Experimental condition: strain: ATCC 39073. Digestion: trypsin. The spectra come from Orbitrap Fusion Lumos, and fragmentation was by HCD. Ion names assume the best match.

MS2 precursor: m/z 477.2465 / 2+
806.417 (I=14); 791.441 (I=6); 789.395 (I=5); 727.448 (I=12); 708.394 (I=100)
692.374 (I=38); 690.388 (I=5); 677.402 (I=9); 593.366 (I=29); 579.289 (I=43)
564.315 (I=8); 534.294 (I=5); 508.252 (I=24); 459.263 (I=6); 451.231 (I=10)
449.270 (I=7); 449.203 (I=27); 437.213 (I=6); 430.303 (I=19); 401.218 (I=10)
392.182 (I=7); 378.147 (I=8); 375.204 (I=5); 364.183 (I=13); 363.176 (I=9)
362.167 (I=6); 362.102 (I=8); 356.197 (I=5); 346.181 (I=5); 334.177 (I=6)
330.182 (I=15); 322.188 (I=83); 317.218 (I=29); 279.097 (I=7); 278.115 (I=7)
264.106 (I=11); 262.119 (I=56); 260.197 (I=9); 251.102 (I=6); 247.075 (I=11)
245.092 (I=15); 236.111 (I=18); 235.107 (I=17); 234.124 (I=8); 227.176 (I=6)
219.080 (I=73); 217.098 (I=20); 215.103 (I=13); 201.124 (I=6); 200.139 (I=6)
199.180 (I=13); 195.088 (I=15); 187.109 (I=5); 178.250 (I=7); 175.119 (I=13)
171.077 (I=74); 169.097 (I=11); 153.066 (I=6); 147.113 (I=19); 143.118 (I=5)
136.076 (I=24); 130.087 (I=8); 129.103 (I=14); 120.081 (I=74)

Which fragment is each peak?
| m/z | ion |
|---|---|
| 175.119 | y_1 +R |
| 322.188 | y_2 +F |
| 437.213 | y_3 +D |
| 508.252 | y_4 +A |
| 579.289 | y_5 +A |
| 692.374 | y_6 +L |
| 806.417 | y_7 +N |
| 262.119 | b_2 +FN |
| 375.204 | b_3 +L |
| 789.395 | y_7-17 |
| 245.092 | b_2-17 |
| 234.124 | a_2 |
| 120.081 | immonium F |

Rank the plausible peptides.
FNLAADFR
Match confidence: firm
Probable co-eluting peptide: DMDYLGIK (2+), giving y_1 147.113, b_2 247.075, y_2 260.197, y_3 317.218, b_3 362.102, y_4 430.303, y_5 593.366, y_6 708.394